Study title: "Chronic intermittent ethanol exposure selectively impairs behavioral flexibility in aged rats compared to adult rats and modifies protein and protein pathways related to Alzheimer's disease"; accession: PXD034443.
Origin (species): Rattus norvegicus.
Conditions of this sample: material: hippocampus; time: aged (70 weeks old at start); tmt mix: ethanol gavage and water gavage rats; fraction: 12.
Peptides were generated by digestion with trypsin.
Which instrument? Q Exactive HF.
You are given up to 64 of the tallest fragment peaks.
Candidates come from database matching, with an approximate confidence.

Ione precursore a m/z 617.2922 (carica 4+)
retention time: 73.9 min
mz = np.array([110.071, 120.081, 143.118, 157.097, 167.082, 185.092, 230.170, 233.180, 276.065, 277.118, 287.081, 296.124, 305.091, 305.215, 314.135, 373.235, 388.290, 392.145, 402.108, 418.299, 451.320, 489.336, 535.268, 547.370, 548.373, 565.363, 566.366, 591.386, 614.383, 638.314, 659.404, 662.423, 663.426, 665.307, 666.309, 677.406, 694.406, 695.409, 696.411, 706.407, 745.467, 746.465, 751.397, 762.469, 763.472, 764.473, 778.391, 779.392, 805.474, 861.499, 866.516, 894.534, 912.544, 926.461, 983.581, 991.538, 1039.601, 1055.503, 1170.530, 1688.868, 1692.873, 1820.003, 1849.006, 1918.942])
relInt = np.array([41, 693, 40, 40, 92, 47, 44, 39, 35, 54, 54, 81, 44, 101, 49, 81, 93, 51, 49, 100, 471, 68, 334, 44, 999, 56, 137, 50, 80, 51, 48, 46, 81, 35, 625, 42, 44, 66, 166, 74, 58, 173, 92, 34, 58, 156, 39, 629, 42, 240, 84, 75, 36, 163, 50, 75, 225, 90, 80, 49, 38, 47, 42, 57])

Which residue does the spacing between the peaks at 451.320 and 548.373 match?
A residue mass of 97.053, that of proline (P), matches the observed gap of 97.053.

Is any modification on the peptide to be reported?
Reportable modification: yes; a TMTpro tag on the N-terminus, carbamidomethylation on C8 and a TMTpro tag on K16.

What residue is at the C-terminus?
Lysine [K].

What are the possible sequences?
[TMTpro]-DDMIFEDC[Carbamidomethyl]GSMPSEPK[TMTpro]
Match probability: 99%

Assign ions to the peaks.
{"548.37": "y2", "120.08": "immonium F", "779.39": "b4", "666.31": "b3", "451.32": "y1", "535.27": "b2", "861.50": "y5", "926.46": "b5", "305.22": "whole tag", "751.40": "a4", "167.08": "internal PS-H2O", "1055.50": "b6", "296.12": "internal PSE-H2O", "1170.53": "b7", "287.08": "internal C[Carbamidomethyl]GS-H2O", "277.12": "internal FE", "392.15": "internal FED", "638.31": "a3", "314.14": "internal PSE", "659.40": "y3-H2O", "185.09": "internal PS", "305.09": "internal C[Carbamidomethyl]GS", "157.10": "internal PS-CO", "276.07": "internal DC[Carbamidomethyl]"}

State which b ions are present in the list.
b2, b3, b4, b5, b6 and b7.